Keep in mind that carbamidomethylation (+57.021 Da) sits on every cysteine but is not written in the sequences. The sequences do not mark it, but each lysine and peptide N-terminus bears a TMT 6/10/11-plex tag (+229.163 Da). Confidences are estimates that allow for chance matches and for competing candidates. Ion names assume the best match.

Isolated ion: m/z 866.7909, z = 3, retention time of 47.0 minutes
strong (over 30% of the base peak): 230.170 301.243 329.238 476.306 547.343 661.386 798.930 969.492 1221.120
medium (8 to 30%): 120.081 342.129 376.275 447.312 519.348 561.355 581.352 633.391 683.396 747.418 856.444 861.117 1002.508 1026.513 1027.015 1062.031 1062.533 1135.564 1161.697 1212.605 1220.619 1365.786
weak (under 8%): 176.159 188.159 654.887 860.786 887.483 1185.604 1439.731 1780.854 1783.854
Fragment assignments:
y(1) +K	376.275
y(2) +A	447.312
y(3) +N	561.355
y(5) +GE	747.418
y(7) +GK	1161.697
y(7)^2	581.352
y(8)^2 +F	654.887
y(9) +G	1365.786
y(9)^2	683.396
y(11)^2 +CA	798.930
y(12)^2 +D	856.444
y(14)^2 +PE	969.492
y(15)^2 +N	1026.513
y(16)^2 +A	1062.031
y(17)^2 +F	1135.564
b(1) +V	329.238
b(2) +F	476.306
b(3) +A	547.343
b(4) +N	661.386
b(6) +PE	887.483
b(7) +D	1002.508
a(1)	301.243
a(3)	519.348
a(4)	633.391
p-18^3	860.786
p-17^3	861.117
internal-PED	342.129
imm(F)	120.081
intact tag	230.170
y(15)^2 isotope	1027.015
y(16)^2 isotope	1062.533
Assignment: VFANPEDCAGFGKGENAK
Assignment confidence: confident
Molecular formula: C106[13C]12H183N26[15N]3O34S
Calculated mass: 2597.3517 Da
Cleavages seen: 13 of 17
Source protein: Microsomal glutathione S-transferase 1 (Mgst1, Q91VS7)
Protein positions: 43-60
Taxon: Mus musculus

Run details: The sample was taken from Mus musculus. Conditions of this sample: strain: C57BL/6N; sex: male and female mixed in TMT set. Digestion protease: trypsin. MS/MS on Orbitrap Exploris 240, fragmentation by HCD.